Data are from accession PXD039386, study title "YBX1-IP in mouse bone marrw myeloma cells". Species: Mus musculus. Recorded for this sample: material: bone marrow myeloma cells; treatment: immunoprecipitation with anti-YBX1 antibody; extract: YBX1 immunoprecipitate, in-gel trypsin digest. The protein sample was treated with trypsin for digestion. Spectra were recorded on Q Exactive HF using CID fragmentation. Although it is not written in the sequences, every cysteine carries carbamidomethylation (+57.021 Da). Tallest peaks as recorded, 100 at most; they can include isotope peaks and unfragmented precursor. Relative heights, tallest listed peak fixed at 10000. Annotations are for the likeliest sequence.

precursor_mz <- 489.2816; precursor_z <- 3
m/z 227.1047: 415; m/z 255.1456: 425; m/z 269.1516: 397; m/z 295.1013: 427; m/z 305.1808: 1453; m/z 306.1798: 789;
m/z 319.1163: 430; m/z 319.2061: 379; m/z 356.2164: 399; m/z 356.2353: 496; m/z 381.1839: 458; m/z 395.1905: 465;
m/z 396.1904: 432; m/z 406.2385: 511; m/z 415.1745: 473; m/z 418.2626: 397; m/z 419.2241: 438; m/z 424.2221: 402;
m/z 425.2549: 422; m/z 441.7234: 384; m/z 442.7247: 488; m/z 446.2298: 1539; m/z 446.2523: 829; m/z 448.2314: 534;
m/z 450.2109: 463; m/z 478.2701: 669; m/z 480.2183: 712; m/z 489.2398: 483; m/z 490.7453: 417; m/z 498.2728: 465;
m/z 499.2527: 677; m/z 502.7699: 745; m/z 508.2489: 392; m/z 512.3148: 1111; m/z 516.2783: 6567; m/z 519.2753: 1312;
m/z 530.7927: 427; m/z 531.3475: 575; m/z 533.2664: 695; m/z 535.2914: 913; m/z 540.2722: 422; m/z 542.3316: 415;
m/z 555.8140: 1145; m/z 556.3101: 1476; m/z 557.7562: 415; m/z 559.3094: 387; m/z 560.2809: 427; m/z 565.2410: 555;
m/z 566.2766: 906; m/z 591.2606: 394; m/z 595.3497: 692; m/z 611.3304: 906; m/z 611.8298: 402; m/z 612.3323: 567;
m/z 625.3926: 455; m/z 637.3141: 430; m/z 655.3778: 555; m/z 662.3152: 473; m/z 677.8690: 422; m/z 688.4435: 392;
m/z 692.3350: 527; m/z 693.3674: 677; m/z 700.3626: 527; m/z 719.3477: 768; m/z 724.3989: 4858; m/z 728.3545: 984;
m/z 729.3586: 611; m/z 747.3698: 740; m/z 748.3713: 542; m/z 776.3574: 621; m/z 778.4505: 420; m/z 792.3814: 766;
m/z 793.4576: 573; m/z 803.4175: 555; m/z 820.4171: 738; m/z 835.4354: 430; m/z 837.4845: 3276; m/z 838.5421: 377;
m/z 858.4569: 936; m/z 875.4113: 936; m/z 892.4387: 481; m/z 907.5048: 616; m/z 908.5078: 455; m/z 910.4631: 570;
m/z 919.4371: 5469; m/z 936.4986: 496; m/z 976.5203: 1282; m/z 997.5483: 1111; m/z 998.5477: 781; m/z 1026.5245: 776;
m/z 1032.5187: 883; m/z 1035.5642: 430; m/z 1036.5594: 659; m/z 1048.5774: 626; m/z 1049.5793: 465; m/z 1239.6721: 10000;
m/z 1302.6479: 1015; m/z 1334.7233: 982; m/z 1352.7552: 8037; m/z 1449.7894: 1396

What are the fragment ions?
1239.67: y11, 1352.76: y12, 516.28: y5, 305.18: y3, 555.81: y10++, 512.31: ELLR internal, 997.55: y9, 728.35: y7, 1334.72: y12-H2O, 611.33: y11-H2O++, 998.55: y9 iso1, 499.25: y5-NH3, 729.36: y7 iso1, 612.33: y11-H2O++ iso2, 442.72: y8++, 498.27: y5-H2O, 419.22: y4, 611.83: y11-H2O++ iso1, 356.22: b3

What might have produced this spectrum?
ILELLRPDPNTGK
Posterior probability: 99%
Other contenders: -

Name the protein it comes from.
Splicing factor 3B subunit 3 (Sf3b3, Q921M3), residues 37 to 49.

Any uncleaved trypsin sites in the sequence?
Zero missed sites.

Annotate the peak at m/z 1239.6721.
m/z 1239.6721 is y11: the last 11 residues (ELLRPDPNTGK), charge 1+.